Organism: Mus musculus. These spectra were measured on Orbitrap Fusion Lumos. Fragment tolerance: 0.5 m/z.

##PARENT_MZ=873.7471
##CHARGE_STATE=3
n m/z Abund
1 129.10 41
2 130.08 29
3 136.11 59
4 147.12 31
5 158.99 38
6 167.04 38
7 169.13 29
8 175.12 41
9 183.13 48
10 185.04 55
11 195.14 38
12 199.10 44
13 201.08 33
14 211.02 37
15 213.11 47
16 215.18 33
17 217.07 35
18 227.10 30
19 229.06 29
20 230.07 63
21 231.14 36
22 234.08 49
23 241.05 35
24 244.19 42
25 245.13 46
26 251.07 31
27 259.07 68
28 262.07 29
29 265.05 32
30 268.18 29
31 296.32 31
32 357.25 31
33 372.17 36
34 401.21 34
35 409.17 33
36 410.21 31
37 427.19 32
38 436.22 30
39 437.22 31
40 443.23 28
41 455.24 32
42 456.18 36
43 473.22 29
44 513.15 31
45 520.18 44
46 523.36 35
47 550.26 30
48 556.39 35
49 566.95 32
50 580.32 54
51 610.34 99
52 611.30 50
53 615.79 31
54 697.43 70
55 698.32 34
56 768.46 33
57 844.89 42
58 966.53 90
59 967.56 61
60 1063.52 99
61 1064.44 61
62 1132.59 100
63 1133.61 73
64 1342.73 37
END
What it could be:
1) EEITTFIDETPLPS[Phospho]PTASPGPSPR (0.90)
Molecular formula: C112H176N27O43P
Monoisotopic mass: 2618.2153 Da
Share of listed intensity explained: 29%
Bond coverage: 11 of 23
Species: Mus musculus
Stretches of unproven order: T5-L12, P13-S14, P15-T16, P21-P23
Matched peaks:
mz,ion
175.12,y1
456.18,y4
229.06,y4^2
513.15,y5
610.34,y6
697.43,y7
768.46,y8
966.53,y10
615.79,y12^2
259.07,b2
372.17,b3
473.22,b4
241.05,b2-H2O
455.24,b4-H2O
611.30,y6 13C
698.32,y7 13C
967.56,y10 13C